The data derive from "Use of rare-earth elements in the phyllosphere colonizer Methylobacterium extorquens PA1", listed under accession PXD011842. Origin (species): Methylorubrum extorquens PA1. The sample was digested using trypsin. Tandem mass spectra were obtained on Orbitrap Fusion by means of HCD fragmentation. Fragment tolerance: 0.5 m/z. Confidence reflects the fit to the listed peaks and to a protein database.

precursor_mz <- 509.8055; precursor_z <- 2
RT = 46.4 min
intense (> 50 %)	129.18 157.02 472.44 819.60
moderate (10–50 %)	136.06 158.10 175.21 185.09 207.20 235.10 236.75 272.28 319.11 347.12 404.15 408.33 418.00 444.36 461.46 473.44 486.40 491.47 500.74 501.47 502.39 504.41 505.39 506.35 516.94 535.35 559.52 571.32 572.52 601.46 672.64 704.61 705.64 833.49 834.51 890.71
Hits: {"KAFIDGLVR": "99%"}
Calculated monoisotopic mass: 1017.5971 Da
Explained intensity: 25%
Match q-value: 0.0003
Peak annotations: y7 (819.60) | y6 (672.64) | y8 (890.71) | y1 (175.21) | b3 (347.12) | precursor-H2O++ (500.74) | y4 (444.36) | y5 (559.52) | a3 (319.11)